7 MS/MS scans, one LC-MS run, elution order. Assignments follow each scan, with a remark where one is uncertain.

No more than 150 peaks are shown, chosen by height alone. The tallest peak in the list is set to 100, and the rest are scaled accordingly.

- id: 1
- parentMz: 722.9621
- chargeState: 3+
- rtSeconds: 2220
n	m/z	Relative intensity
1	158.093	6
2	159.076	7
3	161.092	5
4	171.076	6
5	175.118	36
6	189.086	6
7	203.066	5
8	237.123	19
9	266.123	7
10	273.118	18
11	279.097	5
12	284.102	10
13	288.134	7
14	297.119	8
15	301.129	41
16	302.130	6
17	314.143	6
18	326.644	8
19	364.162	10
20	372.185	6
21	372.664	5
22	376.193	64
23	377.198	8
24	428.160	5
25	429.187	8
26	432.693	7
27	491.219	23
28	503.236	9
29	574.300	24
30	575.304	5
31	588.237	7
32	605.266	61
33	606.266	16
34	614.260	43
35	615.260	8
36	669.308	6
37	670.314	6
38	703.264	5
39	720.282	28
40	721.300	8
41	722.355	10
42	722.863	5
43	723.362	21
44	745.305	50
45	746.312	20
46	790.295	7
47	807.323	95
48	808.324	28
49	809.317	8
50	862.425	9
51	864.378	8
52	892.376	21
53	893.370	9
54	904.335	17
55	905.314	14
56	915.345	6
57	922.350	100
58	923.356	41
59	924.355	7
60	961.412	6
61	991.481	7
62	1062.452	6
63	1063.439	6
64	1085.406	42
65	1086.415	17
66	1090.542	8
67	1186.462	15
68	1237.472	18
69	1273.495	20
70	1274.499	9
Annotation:
y1: 175.118
y3: 376.193
y4: 491.219
y5: 605.266
y6: 720.282
y7: 807.323
y8: 922.350
y9: 1085.406
y10: 1186.462
y11: 1273.495
b2: 301.129
b3: 429.187
b5: 614.260
b6: 745.305
b7: 892.376
y1-NH3: 158.093
y5-NH3: 588.237
y6-NH3: 703.264
y7-NH3: 790.295
y8-H2O: 904.335
y8-NH3: 905.314
b8-H2O: 961.412
b9-H2O: 1062.452
b9-NH3: 1063.439
a7: 864.378
ST-CO internal: 161.092
ST-H2O internal: 171.076
ST internal: 189.086
DS internal: 203.066
HQ internal: 266.123
YD internal: 279.097
QGQ internal: 314.143
b2 M+1: 302.130
y3 M+1: 377.198
y5 M+1: 606.266
b5 M+1: 615.260
b6 M+1: 746.312
y7 M+1: 808.324
y8 M+1: 923.356
y8 M+2: 924.355
y9 M+1: 1086.415
y11 M+1: 1274.499
Matches:
1. YHQGQMFSTYDSDNDSNR selected as M+2, 99%
Elemental formula: C89H125N27O35S
Species: Dreissena polymorpha
Order not fixed by the main ion series: Y1-H2, G4-Q5, S16-N17

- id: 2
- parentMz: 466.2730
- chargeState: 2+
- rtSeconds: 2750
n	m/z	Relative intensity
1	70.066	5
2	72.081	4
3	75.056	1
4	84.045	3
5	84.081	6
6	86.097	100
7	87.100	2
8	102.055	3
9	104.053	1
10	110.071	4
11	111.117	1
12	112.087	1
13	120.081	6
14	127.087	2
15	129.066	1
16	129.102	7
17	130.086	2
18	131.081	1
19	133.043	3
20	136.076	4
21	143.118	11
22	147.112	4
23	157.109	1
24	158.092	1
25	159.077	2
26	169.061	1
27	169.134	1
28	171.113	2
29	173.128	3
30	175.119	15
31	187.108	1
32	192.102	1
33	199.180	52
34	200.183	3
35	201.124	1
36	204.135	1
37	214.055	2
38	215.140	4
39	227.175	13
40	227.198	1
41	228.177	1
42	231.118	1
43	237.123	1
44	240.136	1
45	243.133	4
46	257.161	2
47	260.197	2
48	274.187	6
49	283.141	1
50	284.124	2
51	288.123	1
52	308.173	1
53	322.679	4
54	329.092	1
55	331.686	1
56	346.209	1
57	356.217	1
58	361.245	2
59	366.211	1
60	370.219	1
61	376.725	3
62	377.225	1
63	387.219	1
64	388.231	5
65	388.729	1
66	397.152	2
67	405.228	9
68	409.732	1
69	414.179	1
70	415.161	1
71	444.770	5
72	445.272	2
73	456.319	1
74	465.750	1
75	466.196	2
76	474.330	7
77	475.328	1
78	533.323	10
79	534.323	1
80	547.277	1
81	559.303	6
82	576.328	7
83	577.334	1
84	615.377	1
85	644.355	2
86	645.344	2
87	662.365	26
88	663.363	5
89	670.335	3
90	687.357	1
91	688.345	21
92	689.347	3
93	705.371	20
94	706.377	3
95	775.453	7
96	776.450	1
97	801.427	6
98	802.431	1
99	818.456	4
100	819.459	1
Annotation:
y1: 175.119
y2: 274.187
y3: 405.228
y4: 576.328
y5: 705.371
y6: 818.456
y6++: 409.732
b2: 227.175
b3: 356.217
y1-H2O: 157.109
y1-NH3: 158.092
y2-NH3: 257.161
y3-H2O: 387.219
y4-NH3: 559.303
y5-H2O: 687.357
y5-NH3: 688.345
y6-NH3: 801.427
a2: 199.180
LE-CO internal: 215.140
MV internal: 231.118
LE internal: 243.133
immonium V: 72.081
immonium E-H2O: 84.045
immonium L/I: 86.097
immonium E: 102.055
immonium M: 104.053
immonium R-NH3: 112.087
immonium L/I M+1: 87.100
a2 M+1: 200.183
b2 M+1: 228.177
y4 M+1: 577.334
y5-NH3 M+1: 689.347
y5 M+1: 706.377
y6-NH3 M+1: 802.431
y6 M+1: 819.459
Matches:
1. LLEK[Carbamyl]MVR, 90%
Elemental formula: C40H74N12O11S
Order not fixed by the main ion series: none

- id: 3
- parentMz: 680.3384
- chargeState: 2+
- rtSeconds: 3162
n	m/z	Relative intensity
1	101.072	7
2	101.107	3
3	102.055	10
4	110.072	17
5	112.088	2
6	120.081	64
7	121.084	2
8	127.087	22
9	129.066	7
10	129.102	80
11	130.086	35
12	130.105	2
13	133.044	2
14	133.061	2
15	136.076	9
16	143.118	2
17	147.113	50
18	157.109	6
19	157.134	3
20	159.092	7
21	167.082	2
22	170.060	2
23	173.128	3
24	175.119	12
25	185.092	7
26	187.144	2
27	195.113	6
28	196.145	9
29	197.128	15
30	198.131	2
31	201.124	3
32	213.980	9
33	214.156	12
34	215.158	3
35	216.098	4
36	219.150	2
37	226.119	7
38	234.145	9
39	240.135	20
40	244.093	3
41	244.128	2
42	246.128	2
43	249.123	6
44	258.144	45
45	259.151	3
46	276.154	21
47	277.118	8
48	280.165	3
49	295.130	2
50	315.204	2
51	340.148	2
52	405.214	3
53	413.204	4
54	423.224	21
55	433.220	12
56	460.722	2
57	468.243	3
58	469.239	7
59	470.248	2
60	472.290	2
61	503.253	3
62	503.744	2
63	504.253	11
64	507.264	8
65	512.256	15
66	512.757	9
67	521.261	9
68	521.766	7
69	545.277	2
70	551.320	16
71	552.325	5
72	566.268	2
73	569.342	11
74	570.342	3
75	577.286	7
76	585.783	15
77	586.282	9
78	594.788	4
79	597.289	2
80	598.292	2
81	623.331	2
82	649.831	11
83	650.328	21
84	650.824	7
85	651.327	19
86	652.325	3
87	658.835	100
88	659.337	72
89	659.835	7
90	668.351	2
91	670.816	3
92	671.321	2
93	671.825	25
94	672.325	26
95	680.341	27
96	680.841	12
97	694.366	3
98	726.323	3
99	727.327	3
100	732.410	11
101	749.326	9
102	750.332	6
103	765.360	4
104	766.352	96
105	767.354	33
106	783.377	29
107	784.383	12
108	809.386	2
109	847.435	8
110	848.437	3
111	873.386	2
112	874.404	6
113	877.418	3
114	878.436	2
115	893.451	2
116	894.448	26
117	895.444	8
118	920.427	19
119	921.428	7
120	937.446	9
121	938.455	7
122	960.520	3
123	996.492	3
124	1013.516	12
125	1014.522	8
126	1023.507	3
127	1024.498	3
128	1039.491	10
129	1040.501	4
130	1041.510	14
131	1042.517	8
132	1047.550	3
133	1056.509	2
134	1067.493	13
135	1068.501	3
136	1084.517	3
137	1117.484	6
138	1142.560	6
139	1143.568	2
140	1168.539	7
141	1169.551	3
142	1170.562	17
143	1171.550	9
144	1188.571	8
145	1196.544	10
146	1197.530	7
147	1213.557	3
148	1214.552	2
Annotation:
y1: 147.113
y2: 276.154
y3: 423.224
y8: 1056.509
b3: 433.220
b4: 504.253
b6: 766.352
b7: 937.446
b8: 1084.517
b9: 1213.557
y1-H2O: 129.102
y1-NH3: 130.086
y2-H2O: 258.144
y3-H2O: 405.214
y4-NH3: 577.286
y8-NH3: 1039.491
b6-NH3: 749.326
b7-NH3: 920.427
b7-NH3++: 460.722
b8-NH3: 1067.493
b9-NH3: 1196.544
prec-NH3++: 671.825
prec++: 680.341
immonium K: 101.107
immonium E: 102.055
immonium R-NH3: 112.088
immonium F: 120.081
immonium F M+1: 121.084
y1-H2O M+1: 130.105
prec-NH3++ M+1: 672.325
prec++ M+1: 680.841
b6-NH3 M+1: 750.332
b6 M+1: 767.354
b7-NH3 M+1: 921.428
b7 M+1: 938.455
y8-NH3 M+1: 1040.501
b8-NH3 M+1: 1068.501
b9 M+1: 1214.552
Matches:
1. RFEAFDK[Carbamyl]FEK, 90%
Elemental formula: C63H90N16O18
Species: Dreissena polymorpha
Order not fixed by the main ion series: R1-F2, F5-D6

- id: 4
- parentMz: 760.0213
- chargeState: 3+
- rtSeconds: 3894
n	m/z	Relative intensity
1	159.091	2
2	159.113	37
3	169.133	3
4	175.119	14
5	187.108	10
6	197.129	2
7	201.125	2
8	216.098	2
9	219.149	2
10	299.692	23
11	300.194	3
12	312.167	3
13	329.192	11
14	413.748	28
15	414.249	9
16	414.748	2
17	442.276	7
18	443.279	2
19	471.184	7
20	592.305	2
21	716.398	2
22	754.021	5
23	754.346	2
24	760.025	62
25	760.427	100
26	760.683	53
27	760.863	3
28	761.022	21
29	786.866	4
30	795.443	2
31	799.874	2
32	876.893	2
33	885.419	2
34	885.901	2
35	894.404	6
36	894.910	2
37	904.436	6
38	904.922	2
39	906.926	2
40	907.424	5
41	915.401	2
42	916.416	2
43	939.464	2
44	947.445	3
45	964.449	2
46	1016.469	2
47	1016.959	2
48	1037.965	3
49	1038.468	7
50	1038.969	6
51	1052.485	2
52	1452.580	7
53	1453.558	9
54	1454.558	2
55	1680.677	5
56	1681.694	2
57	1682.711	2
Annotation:
y1: 175.119
y3: 329.192
y4: 442.276
y5++: 299.692
y7++: 413.748
y15++: 904.436
b2: 187.108
b4: 471.184
b12: 1452.580
b14: 1680.677
y3-NH3: 312.167
y17-NH3++: 1037.965
a2: 159.113
prec-H2O+++: 754.021
prec-NH3+++: 754.346
prec+++: 760.025
SQ internal: 216.098
y5++ M+1: 300.194
y7++ M+1: 414.249
y7++ M+2: 414.748
y4 M+1: 443.279
b14 M+1: 1681.694
b14 M+2: 1682.711
Matches:
1. SVFDSQTQYQMDIDRLPGR plus a sodium ion in place of a proton (+21.982 Da), site not determined, 40%

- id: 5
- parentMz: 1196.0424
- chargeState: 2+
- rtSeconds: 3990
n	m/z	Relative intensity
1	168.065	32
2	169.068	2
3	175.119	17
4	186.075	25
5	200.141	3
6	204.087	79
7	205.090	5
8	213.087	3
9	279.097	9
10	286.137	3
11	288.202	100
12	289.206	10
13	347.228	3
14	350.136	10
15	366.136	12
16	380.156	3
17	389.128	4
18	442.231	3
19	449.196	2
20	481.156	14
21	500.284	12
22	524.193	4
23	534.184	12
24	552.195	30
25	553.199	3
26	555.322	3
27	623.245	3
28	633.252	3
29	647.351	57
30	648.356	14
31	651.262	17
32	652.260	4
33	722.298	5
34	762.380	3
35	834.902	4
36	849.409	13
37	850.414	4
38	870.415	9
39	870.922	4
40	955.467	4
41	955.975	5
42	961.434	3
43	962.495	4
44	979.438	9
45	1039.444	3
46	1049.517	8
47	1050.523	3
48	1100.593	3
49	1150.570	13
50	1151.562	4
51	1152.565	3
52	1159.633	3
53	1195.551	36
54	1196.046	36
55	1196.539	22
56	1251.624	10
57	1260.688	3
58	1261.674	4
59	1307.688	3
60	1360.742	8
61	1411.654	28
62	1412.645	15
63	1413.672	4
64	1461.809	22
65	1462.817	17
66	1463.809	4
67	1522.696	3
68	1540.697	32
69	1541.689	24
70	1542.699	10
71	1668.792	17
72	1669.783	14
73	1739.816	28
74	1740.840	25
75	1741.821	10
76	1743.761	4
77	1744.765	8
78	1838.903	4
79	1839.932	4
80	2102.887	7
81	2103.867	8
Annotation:
y1: 175.119
y2: 288.202
y4: 500.284
y5: 647.351
y6: 762.380
y7: 849.409
y8: 962.495
y9: 1049.517
y10: 1150.570
y11: 1251.624
y12: 1411.654
y13: 1540.697
y14: 1668.792
y14++: 834.902
y15: 1739.816
y15++: 870.415
y16: 1838.903
y17++: 955.467
b4: 481.156
b5: 552.195
b6: 651.262
b7: 722.298
b9: 979.438
b19: 2102.887
y13-H2O: 1522.696
b5-H2O: 534.184
b6-H2O: 633.252
b9-H2O: 961.434
prec++: 1195.551
AK internal: 200.141
PD internal: 213.087
DY internal: 279.097
DAV internal: 286.137
YDA internal: 350.136
y2 M+1: 289.206
b5 M+1: 553.199
y5 M+1: 648.356
b6 M+1: 652.260
y7 M+1: 850.414
y15++ M+1: 870.922
y17++ M+1: 955.975
y9 M+1: 1050.523
prec++ M+1: 1196.046
prec++ M+2: 1196.539
y12 M+1: 1412.645
y13 M+1: 1541.689
y13 M+2: 1542.699
y14 M+1: 1669.783
Matches:
1. SDYDAVAKEC[Carbamidomethyl]TTSLSDFPDIR selected as M+1, 99%
Elemental formula: C101H156N26O39S
Species: Dreissena polymorpha
Order not fixed by the main ion series: S1-D4, P18-D19

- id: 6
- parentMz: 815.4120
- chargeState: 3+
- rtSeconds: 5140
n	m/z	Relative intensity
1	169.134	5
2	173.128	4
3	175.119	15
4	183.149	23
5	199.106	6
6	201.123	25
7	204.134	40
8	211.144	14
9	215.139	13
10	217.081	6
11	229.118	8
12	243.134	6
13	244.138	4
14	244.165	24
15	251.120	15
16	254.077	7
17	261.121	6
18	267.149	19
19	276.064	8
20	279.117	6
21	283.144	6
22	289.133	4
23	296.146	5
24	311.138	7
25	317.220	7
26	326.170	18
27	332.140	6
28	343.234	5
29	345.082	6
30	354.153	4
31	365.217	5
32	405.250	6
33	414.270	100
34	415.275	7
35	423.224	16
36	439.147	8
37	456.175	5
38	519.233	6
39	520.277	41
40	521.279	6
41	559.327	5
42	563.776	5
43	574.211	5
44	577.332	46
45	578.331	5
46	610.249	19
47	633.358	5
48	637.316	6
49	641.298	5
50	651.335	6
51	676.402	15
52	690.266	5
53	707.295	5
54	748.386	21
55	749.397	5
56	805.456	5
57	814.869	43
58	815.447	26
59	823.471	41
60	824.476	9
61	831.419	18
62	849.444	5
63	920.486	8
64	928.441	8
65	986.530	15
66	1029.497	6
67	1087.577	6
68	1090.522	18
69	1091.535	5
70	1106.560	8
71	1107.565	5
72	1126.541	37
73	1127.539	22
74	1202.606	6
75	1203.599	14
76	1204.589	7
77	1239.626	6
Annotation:
y3: 365.217
y8: 928.441
y9: 1029.497
y10: 1126.541
y10++: 563.776
y11: 1239.626
b2: 276.064
b9: 1090.522
b10: 1203.599
b3-H2O: 345.082
b9 M+1: 1091.535
y10 M+1: 1127.539
Matches:
1. DC[Carbamidomethyl]SFPLLKEIIPTDDYAVAFK selected as M+2, 90%
Elemental formula: C113H172N24O34S
Species: Dreissena polymorpha
Order not fixed by the main ion series: D1-C2, S3-E9, D14-V18, A19-K21

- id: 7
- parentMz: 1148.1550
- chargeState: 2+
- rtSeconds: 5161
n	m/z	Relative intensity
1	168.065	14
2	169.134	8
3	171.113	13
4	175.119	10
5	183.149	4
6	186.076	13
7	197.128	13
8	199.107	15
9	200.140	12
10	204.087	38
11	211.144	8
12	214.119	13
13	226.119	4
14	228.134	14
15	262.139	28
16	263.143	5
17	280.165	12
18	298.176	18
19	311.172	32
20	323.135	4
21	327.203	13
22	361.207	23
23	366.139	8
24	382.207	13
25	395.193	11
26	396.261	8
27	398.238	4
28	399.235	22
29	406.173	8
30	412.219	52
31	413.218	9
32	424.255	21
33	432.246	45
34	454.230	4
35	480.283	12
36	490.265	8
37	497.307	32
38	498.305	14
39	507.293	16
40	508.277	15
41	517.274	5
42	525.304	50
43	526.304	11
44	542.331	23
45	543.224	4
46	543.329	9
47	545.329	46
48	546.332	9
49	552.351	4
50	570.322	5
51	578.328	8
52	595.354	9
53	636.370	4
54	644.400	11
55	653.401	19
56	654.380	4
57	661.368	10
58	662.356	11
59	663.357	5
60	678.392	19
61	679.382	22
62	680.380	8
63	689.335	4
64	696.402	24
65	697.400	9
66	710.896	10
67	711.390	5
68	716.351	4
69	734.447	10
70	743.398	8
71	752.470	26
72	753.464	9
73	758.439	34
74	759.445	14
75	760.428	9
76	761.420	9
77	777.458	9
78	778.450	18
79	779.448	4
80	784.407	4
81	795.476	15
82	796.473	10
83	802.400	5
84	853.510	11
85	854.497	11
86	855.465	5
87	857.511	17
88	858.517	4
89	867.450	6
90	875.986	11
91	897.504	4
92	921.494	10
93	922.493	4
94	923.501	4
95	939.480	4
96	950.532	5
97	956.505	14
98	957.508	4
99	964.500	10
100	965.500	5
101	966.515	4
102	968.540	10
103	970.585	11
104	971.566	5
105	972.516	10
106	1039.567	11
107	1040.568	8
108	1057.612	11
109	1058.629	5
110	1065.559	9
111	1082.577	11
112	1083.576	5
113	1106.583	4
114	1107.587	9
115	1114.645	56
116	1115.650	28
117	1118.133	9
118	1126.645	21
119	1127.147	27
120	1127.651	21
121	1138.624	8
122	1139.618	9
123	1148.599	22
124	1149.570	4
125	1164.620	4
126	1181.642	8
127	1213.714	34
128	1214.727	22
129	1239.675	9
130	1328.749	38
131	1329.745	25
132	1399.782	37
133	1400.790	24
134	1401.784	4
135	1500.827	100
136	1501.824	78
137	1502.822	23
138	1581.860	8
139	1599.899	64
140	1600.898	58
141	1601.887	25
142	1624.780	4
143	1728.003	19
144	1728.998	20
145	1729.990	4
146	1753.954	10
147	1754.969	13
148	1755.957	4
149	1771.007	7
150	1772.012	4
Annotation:
y2: 262.139
y3: 361.207
y4: 432.246
y5: 545.329
y6: 644.400
y7: 758.439
y8: 857.511
y9: 970.585
y10: 1057.612
y11: 1114.645
y12: 1213.714
y13: 1328.749
y14: 1399.782
y15: 1500.827
y16: 1599.899
y17: 1771.007
b2: 199.107
b3: 298.176
b4: 412.219
b5: 525.304
b6: 696.402
b7: 795.476
b10: 1082.577
b11: 1181.642
b17++: 875.986
y16-H2O: 1581.860
y17-NH3: 1753.954
b3-H2O: 280.165
b4-NH3: 395.193
b5-H2O: 507.293
b5-NH3: 508.277
b6-H2O: 678.392
b6-NH3: 679.382
b7-H2O: 777.458
b7-NH3: 778.450
b9-NH3: 950.532
b10-NH3: 1065.559
b11-NH3: 1164.620
b14-H2O++: 710.896
b15-H2O++: 760.428
a2: 171.113
a5: 497.307
prec-NH3++: 1139.618
PV-CO internal: 169.134
PV internal: 197.128
NL-CO internal: 200.140
VN internal: 214.119
NL internal: 228.134
PVN internal: 311.172
VNL internal: 327.203
NVLA internal: 398.238
NLK[Carbamyl] internal: 399.235
PVNL internal: 424.255
VNLK[Carbamyl] internal: 498.305
PVNLK[Carbamyl] internal: 595.354
y2 M+1: 263.143
b5 M+1: 526.304
y5 M+1: 546.332
b6-NH3 M+1: 680.380
b6 M+1: 697.400
y7 M+1: 759.445
b7-NH3 M+1: 779.448
b7 M+1: 796.473
y8 M+1: 858.517
b10 M+1: 1083.576
y11 M+1: 1115.650
y12 M+1: 1214.727
y13 M+1: 1329.745
y14 M+1: 1400.790
y14 M+2: 1401.784
y15 M+1: 1501.824
y15 M+2: 1502.822
y16 M+1: 1600.898
y17-NH3 M+1: 1754.969
y17 M+1: 1772.012
Matches:
1. TPVNLK[Carbamyl]VTADVGSLVNVLAVDK, 90%
Elemental formula: C101H175N27O33
Species: Dreissena polymorpha
Order not fixed by the main ion series: T1-P2, D21-K22

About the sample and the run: Source organism: Dreissena polymorpha. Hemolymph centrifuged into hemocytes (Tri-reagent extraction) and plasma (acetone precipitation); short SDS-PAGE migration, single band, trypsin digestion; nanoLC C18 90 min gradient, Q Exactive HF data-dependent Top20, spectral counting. Proteins were digested with trypsin. These spectra were measured on Q Exactive HF.